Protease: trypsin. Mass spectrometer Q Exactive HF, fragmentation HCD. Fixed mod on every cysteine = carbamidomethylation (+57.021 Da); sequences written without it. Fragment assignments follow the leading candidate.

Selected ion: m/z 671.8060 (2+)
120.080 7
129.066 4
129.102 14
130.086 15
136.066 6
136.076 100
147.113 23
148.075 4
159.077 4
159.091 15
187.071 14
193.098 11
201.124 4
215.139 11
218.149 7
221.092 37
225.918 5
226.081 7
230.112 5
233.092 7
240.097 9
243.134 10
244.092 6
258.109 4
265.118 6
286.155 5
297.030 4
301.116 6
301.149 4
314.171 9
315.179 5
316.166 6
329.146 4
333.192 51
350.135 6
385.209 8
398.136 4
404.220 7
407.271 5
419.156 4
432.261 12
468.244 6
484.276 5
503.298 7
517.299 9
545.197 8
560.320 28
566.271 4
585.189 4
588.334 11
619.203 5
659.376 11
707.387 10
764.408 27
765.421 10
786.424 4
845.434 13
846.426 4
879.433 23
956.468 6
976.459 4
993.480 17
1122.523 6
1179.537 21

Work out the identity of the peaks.
y1 at 147.113, y2 at 333.192, y3 at 432.261, y4 at 503.298, y5 at 560.320, y6 at 707.387, y7 at 764.408, y8 at 879.433, y9 at 993.480, y10 at 1122.523, y11 at 1179.537, b2 at 221.092, b3 at 350.135, y1-H2O at 129.102, y1-NH3 at 130.086, y2-H2O at 315.179, y2-NH3 at 316.166, y9-NH3 at 976.459, b6-NH3 at 619.203, a2 at 193.098, int GA at 129.066, int GE-CO at 159.077, int GE at 187.071, int EN-H2O at 226.081, int EN at 244.092, int VW at 286.155, int GEN at 301.116, immonium F at 120.080, immonium Y at 136.076, immonium W at 159.091

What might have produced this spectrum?
* YGENDGFGAVWK, 0.99

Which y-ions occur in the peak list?
y1, y2, y3, y4, y5, y6, y7, y8, y9, y10 and y11.

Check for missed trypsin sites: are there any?
Zero.

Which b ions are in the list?
b2 and b3.

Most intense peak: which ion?
What appears at m/z 136.076 is immonium Y, namely the immonium ion of tyrosine.